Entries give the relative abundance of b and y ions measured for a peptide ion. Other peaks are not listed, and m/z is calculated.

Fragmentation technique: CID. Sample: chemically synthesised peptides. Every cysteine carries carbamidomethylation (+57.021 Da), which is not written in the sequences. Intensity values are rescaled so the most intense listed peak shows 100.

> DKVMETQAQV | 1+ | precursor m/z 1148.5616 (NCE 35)
474.238	3	b4
546.288	3	y5
603.281	14	b5
675.331	2	y6
704.328	13	b6
806.371	7	y7
832.387	35	b7
903.424	73	b8
905.440	4	y8
1031.483	100	b9
1033.535	31	y9

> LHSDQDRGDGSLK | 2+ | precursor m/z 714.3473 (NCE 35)
251.150	31	b2
338.182	4	b3
404.250	29	y4
453.209	23	b4
488.246	6	y9^2
541.237	4	b10^2
576.299	4	y6
584.753	17	b11^2
589.276	12	y11^2
641.295	29	b12^2
657.805	23	y12^2
696.295	100	b6
732.400	25	y7
847.427	8	y8
852.396	4	b7
975.485	21	y9
1024.444	73	b9
1090.512	6	y10
1177.544	35	y11
1281.582	10	b12

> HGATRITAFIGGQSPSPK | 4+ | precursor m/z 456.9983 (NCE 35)
212.791	4	b6^3
214.629	6	y4^2
244.166	6	y2
258.145	8	y5^2
318.682	21	b6^2
322.174	4	y6^2
331.198	4	y3
350.685	8	y7^2
356.870	13	b10^3
367.172	23	b4
375.877	43	b11^3
379.196	26	y8^2
394.884	32	b12^3
404.725	6	b8^2
428.250	49	y4
435.738	6	y9^2
437.570	23	b13^3
466.581	43	b14^3
478.259	79	b9^2
509.272	11	y10^2
515.282	36	y5
520.623	6	y15^3
527.943	8	b16^3
534.801	100	b10^2
563.312	64	b11^2
591.823	36	b12^2
595.314	23	y12^2
636.358	9	b6
643.341	8	y6
655.852	28	b13^2
699.368	6	b14^2
700.362	8	y7
757.384	15	y8

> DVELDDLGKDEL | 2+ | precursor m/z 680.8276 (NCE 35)
215.103	6	b2
261.145	2	y2
337.690	2	y6^2
344.145	14	b3
376.171	5	y3
395.203	1	y7^2
452.717	2	y8^2
457.229	10	b4
493.245	2	b9^2
504.266	7	y4
509.259	3	y9^2
550.759	11	b10^2
561.288	16	y5
572.256	7	b5
573.780	21	y10^2
615.280	100	b11^2
623.314	7	y11^2
674.372	6	y6
687.283	2	b6
789.399	4	y7
800.367	9	b7
857.389	6	b8
904.426	33	y8
985.484	15	b9
1017.510	11	y9
1100.511	7	b10
1146.552	5	y10
1229.553	8	b11